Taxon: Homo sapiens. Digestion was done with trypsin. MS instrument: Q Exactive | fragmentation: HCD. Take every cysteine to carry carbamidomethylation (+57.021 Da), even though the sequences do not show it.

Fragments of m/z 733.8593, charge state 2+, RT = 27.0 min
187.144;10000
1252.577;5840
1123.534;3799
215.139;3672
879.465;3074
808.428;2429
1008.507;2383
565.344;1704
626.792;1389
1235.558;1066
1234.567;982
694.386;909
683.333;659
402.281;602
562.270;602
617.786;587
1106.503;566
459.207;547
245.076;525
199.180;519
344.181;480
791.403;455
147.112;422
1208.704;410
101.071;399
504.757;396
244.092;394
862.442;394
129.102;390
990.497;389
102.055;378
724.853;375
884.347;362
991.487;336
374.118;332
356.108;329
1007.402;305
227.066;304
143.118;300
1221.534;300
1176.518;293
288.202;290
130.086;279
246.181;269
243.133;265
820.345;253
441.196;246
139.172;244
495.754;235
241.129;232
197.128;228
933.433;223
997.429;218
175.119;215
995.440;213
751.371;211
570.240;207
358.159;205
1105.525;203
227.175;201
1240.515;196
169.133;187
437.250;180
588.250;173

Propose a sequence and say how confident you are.
TLEDQ[+0.9840]ANEYRVK
Match confidence: very strong

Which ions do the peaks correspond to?
immonium E 102.06 | y1-H2O 129.10 | y1-NH3 130.09 | y1 147.11 | a2 187.14 | b2-H2O 197.13 | b2 215.14 | int ED-H2O 227.07 | int LE 243.13 | int NE 244.09 | int ED 245.08 | y2 246.18 | b3 344.18 | int EDQ[+0.9840]-H2O 356.11 | int LED 358.16 | int EDQ[+0.9840] 374.12 | y3 402.28 | b4-H2O 441.20 | b4 459.21 | y8-H2O^2 495.75 | y8^2 504.76 | y9^2 562.27 | y4 565.34 | b5-H2O 570.24 | b5 588.25 | y10-H2O^2 617.79 | y10^2 626.79 | y11^2 683.33 | y5 694.39 | p-H2O^2 724.85 | y6-NH3 791.40 | y6 808.43 | y7-NH3 862.44 | y7 879.47 | y8-H2O 990.50 | y8-NH3 991.49 | y8 1008.51 | y9-H2O 1105.53 | y9-NH3 1106.50 | y9 1123.53 | b10 1221.53 | y10-H2O 1234.57 | y10-NH3 1235.56 | y10 1252.58

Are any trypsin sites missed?
Yes; the enzyme missed 1, after R10.

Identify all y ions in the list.
y1, y2, y3, y4, y5, y6, y7, y8, y9, y10 and y11.

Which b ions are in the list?
b2, b3, b4, b5 and b10.